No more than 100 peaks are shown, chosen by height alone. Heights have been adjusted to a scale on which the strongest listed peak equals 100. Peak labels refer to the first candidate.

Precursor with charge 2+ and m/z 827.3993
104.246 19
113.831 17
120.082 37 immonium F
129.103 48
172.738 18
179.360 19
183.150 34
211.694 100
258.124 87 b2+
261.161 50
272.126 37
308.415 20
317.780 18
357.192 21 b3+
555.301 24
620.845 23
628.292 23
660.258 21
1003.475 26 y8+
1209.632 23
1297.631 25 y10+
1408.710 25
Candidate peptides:
* AWVFFVEEDDQIR: 90%
Modified residues: none | Formula: C77H108N18O23 | Explained intensity: 27% | Bonds covered: 3 of 12 | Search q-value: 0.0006 | Protein match: Bifunctional oligoribonuclease and PAP phosphatase NrnA (nrnA, O34600) | Protein positions: 250-262 | Organism: Bacillus subtilis | Precursor neutral mass: 1652.784 Da | Order not fixed by the main ion series: A1-W2, V6-R13

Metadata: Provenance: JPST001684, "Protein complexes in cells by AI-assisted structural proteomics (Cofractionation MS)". The sample derives from Bacillus subtilis subsp. subtilis str. 168. Experimental condition: strain: 168. enzyme=trypsin. Instrument used: Q Exactive.